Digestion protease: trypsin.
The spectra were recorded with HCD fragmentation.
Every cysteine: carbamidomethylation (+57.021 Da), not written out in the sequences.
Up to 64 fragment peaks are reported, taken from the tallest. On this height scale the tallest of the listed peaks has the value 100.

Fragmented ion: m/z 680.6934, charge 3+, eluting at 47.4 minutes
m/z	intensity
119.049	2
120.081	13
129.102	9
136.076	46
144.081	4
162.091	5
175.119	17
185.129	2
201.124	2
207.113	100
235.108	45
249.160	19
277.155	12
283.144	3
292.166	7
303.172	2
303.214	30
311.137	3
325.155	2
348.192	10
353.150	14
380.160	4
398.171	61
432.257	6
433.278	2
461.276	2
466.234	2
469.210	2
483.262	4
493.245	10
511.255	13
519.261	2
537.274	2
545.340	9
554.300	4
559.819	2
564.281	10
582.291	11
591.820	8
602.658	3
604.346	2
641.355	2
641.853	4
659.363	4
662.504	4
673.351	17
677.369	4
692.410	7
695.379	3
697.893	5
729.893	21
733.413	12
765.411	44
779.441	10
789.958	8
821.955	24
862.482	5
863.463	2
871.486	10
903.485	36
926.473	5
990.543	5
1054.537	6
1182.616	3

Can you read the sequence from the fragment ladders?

For precursor m/z 680.6934 and charge 3+: neutral mass 2039.058 Da.

For the y series, read from the C-terminus and start from water plus a proton (19.018):
y1 175.119: +156.101 = R
y2 303.214: +128.095 = K
y3 432.257: +129.043 = E
y4 545.340: +113.083 = L/I
y5 692.410: +147.070 = F
y6 779.441: +87.031 = S
y7 926.473: +147.032 = M(+15.99)
y8 1054.537: +128.064 = Q
Last y ion to MH+: 985.53 = residues not identified by this step

b ladder from the N-terminus, baseline proton = 1.007:
b2 235.108: +234.101 = a gap that fits A + Y, or F + S, or H + P (order open)
b3 398.171: +163.063 = Y
b4 511.255: +113.084 = L/I
b5 582.291: +71.036 = A
b6 695.379: +113.088 = L/I

Across the two ladders, b 695.379 to the complement of y 1054.537: 291.16 = a gap that fits K + Y (order open)

So far the sequence reads [234.101]YLAL[291.16]QM[Oxidation]SFLEKR, with masses in place of the unread parts. Any L could be I.

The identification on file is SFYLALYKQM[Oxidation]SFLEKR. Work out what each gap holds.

234.101 = SF (calculated 234.100)
291.16 = YK (calculated 291.158)
The whole peptide comes to 2039.055 Da, against 2039.058 measured.

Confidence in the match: 0.99
Peaks accounted for: 207.113 is a2 | 398.171 is b3 | 136.076 is Imm-Y | 235.108 is b2 | 765.411 is y12++ | 903.485 is y14++ | 303.214 is y2 | 821.955 is y13++ | 729.893 is y11++ | 249.160 is int. YL-CO | 175.119 is y1 | 673.351 is y10++ | 511.255 is b4 | 120.081 is Imm-F | 733.413 is y12-CH4SO++ | 277.155 is int. YL | 582.291 is b5 | 779.441 is y6 | 493.245 is b4-H2O | 871.486 is y14-CH4SO++ | 564.281 is b5-H2O | 348.192 is int. YLA | 545.340 is y4 | 591.820 is y9++ | 789.958 is y13-CH4SO++ | 292.166 is int. YK | 692.410 is y5 | 1054.537 is y8 | 432.257 is y3 | 862.482 is y7-CH4SO | 926.473 is y7 | 990.543 is y8-CH4SO | 697.893 is y11-CH4SO++ | 380.160 is b3-H2O | 677.369 is b6-H2O | 659.363 is prec-CH4SO+++ | 483.262 is a4 | 554.300 is a5 | 695.379 is b6 | 283.144 is int. FY-CO | 602.658 is y14+++ | 311.137 is int. FY | 461.276 is int. YLAL | 519.261 is y8-NH3++ | 185.129 is int. LA | 559.819 is y9-CH4SO++ | 641.355 is y10-CH4SO++